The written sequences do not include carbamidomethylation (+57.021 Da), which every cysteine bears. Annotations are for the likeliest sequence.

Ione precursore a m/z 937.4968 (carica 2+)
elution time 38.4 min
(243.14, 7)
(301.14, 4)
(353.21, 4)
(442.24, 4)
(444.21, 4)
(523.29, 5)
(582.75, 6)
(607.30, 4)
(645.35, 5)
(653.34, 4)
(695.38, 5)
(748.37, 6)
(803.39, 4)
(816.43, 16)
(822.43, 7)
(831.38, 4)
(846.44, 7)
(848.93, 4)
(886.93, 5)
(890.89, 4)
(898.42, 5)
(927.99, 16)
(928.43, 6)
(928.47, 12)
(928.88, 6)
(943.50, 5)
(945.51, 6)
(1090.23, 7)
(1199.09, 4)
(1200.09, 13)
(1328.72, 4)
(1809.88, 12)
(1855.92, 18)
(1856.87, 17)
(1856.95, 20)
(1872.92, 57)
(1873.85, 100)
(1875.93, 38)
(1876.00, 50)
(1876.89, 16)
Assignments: y6 at 645.35, y14 2+ at 816.43, b2 at 243.14, b7 at 846.44, b8 at 945.51, b11 at 1328.72, b3-H2O at 353.21, precursor-H2O 2+ at 928.47
Proposed peptide: IEKDNFVVFHVVGENK (prob. 0.90)
Modifications: none
Error: +3.0 ppm
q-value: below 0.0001
Neutral mass: 1872.979 Da

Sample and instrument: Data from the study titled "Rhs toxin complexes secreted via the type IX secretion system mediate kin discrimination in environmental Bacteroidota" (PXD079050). The sample was taken from Chryseobacterium nematophagum. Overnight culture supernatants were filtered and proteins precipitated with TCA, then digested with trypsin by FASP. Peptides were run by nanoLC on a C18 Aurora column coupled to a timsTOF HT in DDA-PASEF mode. Cleavage enzyme: trypsin. Spectrometer: timsTOF HT.